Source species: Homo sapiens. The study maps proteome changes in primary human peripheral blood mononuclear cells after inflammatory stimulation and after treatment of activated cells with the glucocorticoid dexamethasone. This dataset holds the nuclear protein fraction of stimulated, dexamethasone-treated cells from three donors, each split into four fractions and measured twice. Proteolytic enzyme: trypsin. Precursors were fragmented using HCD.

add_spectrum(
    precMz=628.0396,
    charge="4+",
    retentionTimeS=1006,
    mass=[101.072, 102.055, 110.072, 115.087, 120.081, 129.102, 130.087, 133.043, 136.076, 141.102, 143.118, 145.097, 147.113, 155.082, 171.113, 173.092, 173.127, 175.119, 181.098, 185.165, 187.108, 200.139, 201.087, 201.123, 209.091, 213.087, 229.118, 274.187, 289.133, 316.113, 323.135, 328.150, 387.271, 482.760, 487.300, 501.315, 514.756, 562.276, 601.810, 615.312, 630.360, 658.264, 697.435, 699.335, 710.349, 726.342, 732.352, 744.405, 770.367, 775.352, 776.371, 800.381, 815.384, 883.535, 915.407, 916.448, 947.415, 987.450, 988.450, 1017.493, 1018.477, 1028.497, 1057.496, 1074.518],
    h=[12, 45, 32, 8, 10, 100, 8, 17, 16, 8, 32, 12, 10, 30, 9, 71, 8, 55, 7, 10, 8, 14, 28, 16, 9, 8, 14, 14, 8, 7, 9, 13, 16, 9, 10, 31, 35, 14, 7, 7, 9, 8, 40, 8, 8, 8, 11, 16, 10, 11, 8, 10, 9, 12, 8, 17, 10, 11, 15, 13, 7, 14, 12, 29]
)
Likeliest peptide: AEDLRTEC(cam)ATC(cam)KGTGDNENLVR (near certain, 99%)
Mods: carbamidomethylation on C8 and carbamidomethylation on C11
Monoisotopic mass: 2508.1333 Da
Precursor error: -1.6 ppm
Bond coverage: 14 of 21
Protein: PHD finger protein 14 (PHF14, O94880)
Taxon: Homo sapiens
Fragment annotation:
- immonium E, 102.055
- immonium C(cam), 133.043
- a2, 173.092
- y1, 175.119
- b2, 201.087
- y2, 274.187
- b3, 316.113
- y3, 387.271
- y4, 501.315
- y11++, 601.810
- y5, 630.360
- y13++, 732.352
- y6, 744.405
- y20+++, 770.367
- b7, 815.384
- y8, 916.448
- y9, 1017.493
- y10-NH3, 1057.496
- y10, 1074.518